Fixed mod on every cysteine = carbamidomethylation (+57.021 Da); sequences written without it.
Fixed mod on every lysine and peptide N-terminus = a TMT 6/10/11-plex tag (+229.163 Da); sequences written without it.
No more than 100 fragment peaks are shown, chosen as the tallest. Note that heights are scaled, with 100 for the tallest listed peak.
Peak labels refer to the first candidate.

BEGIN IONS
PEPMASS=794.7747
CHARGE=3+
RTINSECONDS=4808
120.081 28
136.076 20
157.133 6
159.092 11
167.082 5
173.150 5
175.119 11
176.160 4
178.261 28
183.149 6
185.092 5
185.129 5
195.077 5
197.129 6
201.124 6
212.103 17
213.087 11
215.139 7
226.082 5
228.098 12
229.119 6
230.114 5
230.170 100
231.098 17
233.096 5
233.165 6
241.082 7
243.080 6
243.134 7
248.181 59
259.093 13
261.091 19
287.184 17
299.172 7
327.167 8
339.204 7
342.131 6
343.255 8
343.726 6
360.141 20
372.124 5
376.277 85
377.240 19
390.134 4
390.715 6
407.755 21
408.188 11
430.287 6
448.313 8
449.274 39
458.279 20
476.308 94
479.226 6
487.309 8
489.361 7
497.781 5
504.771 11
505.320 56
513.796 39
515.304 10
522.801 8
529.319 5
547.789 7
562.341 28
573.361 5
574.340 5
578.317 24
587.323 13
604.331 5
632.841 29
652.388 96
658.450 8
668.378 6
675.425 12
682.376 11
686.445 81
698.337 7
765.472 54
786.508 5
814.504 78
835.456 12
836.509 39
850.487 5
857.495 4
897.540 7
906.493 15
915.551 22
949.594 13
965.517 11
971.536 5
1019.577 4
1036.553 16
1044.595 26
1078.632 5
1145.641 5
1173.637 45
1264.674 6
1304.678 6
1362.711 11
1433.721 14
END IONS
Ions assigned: 376.277 -> y1+ +K, 505.320 -> y2+ +E, 652.388 -> y3+ +F, 765.472 -> y4+ +I, 836.509 -> y5+ +A, 949.594 -> y6+ +L, 1078.632 -> y7+ +E, 377.240 -> b1+ +F, 476.308 -> b2+ +V, 573.361 -> b3+ +P, 686.445 -> b4+ +I, 814.504 -> b5+ +Q, 915.551 -> b6+ +T, 1044.595 -> b7+ +E, 1173.637 -> b8+ +E, 1304.678 -> b9+ +M, 1433.721 -> b10+ +E, 487.309 -> y2-H2O+, 897.540 -> b6-H2O+, 448.313 -> a2+, 658.450 -> a4+, 786.508 -> a5+, 1145.641 -> a8+, 157.133 -> internal-LA-CO, 185.129 -> internal-LA, 197.129 -> internal-VP, 212.103 -> internal-QT-H2O, 213.087 -> internal-TE-H2O, 215.139 -> internal-EL-CO, 230.114 -> internal-QT, 231.098 -> internal-TE, 233.096 -> internal-EM-CO, 241.082 -> internal-EE-H2O, 243.080 -> internal-EM-H2O, 243.134 -> internal-EL, 259.093 -> internal-EE, 261.091 -> internal-EM, 339.204 -> internal-PIQ, 342.131 -> internal-TEE-H2O, 360.141 -> internal-TEE, 372.124 -> internal-EEM-H2O, 390.134 -> internal-EEM, 698.337 -> internal-PIQTEE, 120.081 -> imm(F), 230.170 -> tag ion
Candidates, best first:
#1 FVPIQTEEMELAIFEK: confident
Intensity explained: 62%
Backbone bonds with an ion: 15 of 15
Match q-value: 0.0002
Precursor neutral mass: 2381.302 Da
Residues whose order the peaks leave open: none

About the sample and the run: Taxon: Cricetulus griseus. Experimental condition: tmt channels: CHO-K1-IgG cells, CHL-YN-IgG cells, lung tissue (triplicates); fraction: 12. Protease for the digest: trypsin. The spectra come from Orbitrap Fusion Lumos, and fragmentation was by HCD.